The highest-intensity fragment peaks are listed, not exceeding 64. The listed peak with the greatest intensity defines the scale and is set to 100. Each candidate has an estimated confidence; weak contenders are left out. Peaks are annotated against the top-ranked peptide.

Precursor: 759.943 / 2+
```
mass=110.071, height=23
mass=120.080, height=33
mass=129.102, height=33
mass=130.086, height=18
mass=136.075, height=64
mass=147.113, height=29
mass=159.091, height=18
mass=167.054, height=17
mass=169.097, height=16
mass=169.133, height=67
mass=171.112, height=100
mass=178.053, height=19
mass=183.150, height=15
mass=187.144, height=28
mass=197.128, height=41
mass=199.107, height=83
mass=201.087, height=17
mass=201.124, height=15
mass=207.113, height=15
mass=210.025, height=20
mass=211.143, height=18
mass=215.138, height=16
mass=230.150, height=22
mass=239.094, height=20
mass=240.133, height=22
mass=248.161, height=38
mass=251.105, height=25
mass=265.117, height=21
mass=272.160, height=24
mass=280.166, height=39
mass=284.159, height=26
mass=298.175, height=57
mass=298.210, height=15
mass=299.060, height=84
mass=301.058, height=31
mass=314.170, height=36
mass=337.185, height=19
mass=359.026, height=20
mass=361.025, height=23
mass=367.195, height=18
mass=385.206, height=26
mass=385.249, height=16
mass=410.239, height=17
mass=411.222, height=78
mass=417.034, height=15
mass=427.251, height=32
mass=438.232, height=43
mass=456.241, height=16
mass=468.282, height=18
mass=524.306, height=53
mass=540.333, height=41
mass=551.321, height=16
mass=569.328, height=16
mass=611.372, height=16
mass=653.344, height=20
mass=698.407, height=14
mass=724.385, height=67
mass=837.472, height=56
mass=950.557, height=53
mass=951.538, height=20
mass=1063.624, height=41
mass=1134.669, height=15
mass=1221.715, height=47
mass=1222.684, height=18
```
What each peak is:
| m/z | ion |
|---|---|
| 171.112 | a2 |
| 199.107 | b2 |
| 411.222 | y3 |
| 724.385 | y6 |
| 169.133 | int PV-28 |
| 136.075 | imm. Y |
| 298.175 | b3 |
| 837.472 | y7 |
| 950.557 | y8 |
| 524.306 | y4 |
| 1221.715 | y11 |
| 438.232 | b5-18 |
| 197.128 | int PV |
| 1063.624 | y9 |
| 280.166 | b3-18 |
| 248.161 | y2 |
| 314.170 | int LAE |
| 129.102 | y1-18 |
| 427.251 | int LLAE |
| 147.113 | y1 |
| 385.206 | b4 |
| 284.159 | int PVS |
| 272.160 | int SAL |
| 230.150 | y2-18 |
| 265.117 | int YT |
| 653.344 | y5 |
| 130.086 | y1-17 |
| 367.195 | b4-18 |
| 468.282 | int PVSAL |
| 201.087 | int AE |
| 410.239 | y7-18(2+) |
| 551.321 | b6-18 |
| 569.328 | b6 |
| 456.241 | b5 |
| 298.210 | int ALL |
| 1134.669 | y10 |
Top candidate: TPVSALLLAEIYTK [99%]
PTMs: none
Elemental formula: C71H119N15O21
Calculated mass: 1517.8705 Da
Share of listed intensity explained: 68%
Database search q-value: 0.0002
Protein's organism: Mus musculus
Neutral mass: 1517.871 Da
Specificity: one end was not made by the enzyme
Order not fixed by the main ion series: T1-P2

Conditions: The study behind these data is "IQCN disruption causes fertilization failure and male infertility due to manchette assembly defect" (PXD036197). Sample origin: Mus musculus. Proteolysis was carried out with trypsin. Spectra from Q Exactive HF. Fragment peaks have been charge-reduced to 1+ wherever their charge could be determined.